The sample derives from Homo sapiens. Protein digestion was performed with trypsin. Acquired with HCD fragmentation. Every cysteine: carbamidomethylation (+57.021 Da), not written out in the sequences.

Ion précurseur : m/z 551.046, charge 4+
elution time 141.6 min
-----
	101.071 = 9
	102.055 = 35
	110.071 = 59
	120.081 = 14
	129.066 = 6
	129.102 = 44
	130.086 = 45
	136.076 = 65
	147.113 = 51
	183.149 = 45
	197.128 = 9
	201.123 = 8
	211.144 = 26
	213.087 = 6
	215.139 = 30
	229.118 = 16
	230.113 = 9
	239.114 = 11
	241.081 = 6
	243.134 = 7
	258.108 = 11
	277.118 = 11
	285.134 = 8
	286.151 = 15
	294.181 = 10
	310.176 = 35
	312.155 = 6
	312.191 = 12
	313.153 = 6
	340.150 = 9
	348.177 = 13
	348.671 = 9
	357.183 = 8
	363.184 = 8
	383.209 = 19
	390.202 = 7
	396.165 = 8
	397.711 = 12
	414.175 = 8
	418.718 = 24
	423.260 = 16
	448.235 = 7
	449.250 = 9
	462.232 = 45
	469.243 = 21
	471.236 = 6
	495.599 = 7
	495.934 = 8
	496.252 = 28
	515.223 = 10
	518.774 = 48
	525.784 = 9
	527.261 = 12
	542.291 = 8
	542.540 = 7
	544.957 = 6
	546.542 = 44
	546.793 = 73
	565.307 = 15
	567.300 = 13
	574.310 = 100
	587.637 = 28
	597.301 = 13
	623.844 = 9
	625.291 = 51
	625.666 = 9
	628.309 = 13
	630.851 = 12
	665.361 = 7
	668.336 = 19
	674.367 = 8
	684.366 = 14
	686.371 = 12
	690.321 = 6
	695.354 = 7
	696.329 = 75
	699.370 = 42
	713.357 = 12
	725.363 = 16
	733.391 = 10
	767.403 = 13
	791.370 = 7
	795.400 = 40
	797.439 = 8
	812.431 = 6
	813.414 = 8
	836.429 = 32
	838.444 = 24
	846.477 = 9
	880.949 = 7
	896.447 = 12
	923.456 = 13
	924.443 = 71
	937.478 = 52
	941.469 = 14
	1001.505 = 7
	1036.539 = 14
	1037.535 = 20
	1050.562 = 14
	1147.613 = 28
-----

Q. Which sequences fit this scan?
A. QEVREAVELPLTHFELYK
ID confidence: 99%

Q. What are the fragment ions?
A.
101.071 → a1
102.055 → immonium E
110.071 → immonium H
120.081 → immonium F
129.102 → y1-H2O
130.086 → y1-NH3
136.076 → immonium Y
147.113 → y1
183.149 → LP-CO internal
197.128 → LT-H2O internal
201.123 → EV-CO internal
211.144 → LP internal
215.139 → LT internal
229.118 → EV internal
230.113 → a2
239.114 → TH internal
241.081 → b2-NH3
243.134 → EL internal
258.108 → b2
277.118 → FE internal
285.134 → HF internal
286.151 → RE internal
294.181 → PLT-H2O internal
310.176 → y2
312.191 → PLT internal
313.153 → b5-NH3^2
340.150 → b3-NH3
348.177 → b6-H2O^2
348.671 → b6-NH3^2
383.209 → y9^3
390.202 → FEL internal
396.165 → HFE-H2O internal
397.711 → b7-H2O^2
414.175 → HFE internal
418.718 → y6^2
423.260 → y3
449.250 → PLTH internal
462.232 → b8-H2O^2
469.243 → y7^2
471.236 → b8^2
496.252 → b4-NH3
515.223 → THFE internal
518.774 → b9-H2O^2
525.784 → y8^2
527.261 → HFEL internal
546.542 → p-H2O^4
546.793 → p-NH3^4
565.307 → y9-H2O^2
567.300 → b10-H2O^2
574.310 → y9^2
623.844 → b11-H2O^2
625.291 → b5-NH3
630.851 → y10^2
674.367 → b12-H2O^2
686.371 → y11-H2O^2
696.329 → b6-NH3
699.370 → y5
713.357 → b6
725.363 → PLTHFE internal
795.400 → b7-NH3
812.431 → b7
836.429 → y6
880.949 → b15-H2O^2
923.456 → b8-H2O
924.443 → b8-NH3
937.478 → y7
941.469 → b8
1036.539 → b9-H2O
1050.562 → y8
1147.613 → y9

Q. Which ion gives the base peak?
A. That peak, m/z 574.310, is y9^2: the last 9 residues (PLTHFELYK), charge 2+.

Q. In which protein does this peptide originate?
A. 26S proteasome regulatory subunit 6B (PSMC4, P43686), residues 175 to 192.

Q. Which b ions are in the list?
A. b2, b6, b7 and b8.

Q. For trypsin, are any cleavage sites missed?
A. n = 1; after R4.